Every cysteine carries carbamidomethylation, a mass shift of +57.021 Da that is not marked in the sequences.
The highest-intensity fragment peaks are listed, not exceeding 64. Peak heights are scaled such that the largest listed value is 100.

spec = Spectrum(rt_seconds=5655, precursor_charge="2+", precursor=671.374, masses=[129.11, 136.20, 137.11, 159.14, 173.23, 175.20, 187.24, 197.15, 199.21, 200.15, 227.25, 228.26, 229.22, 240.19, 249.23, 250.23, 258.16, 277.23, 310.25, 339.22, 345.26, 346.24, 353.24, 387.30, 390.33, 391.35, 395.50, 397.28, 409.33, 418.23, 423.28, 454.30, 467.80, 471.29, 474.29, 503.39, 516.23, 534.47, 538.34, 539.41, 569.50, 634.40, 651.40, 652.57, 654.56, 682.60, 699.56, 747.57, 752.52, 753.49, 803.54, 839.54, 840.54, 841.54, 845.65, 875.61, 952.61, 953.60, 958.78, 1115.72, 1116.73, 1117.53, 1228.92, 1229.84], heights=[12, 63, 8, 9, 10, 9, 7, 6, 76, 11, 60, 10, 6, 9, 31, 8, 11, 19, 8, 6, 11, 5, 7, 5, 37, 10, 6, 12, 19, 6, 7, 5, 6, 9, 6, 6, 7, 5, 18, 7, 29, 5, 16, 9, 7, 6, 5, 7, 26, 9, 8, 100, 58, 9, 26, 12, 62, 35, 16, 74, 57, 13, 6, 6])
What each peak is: 136.20 is Imm-Y, 175.20 is y1, 199.21 is a2, 227.25 is b2, 390.33 is b3, 391.35 is b3 13C, 409.33 is y3, 467.80 is y8-H2O 2+, 503.39 is b4, 538.34 is y4, 539.41 is y4 13C, 634.40 is y5-NH3, 651.40 is y5, 652.57 is y5 13C, 752.52 is y6, 753.49 is y6 13C, 839.54 is y7, 840.54 is y7 13C, 952.61 is y8, 953.60 is y8 13C, 1115.72 is y9, 1116.73 is y9 13C
Leading candidate: LLYLSTLEAYR
P(correct): 0.99
Modified residues: none; Elemental formula: C63H100N14O18; Monoisotopic mass: 1340.7340 Da; Bond coverage: 8 of 10; Species: Deinococcus radiodurans; Order taken from the database: A9-Y10

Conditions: Cleaved with trypsin. The fragments were produced by HCD. Fragment tolerance: 0.5 m/z.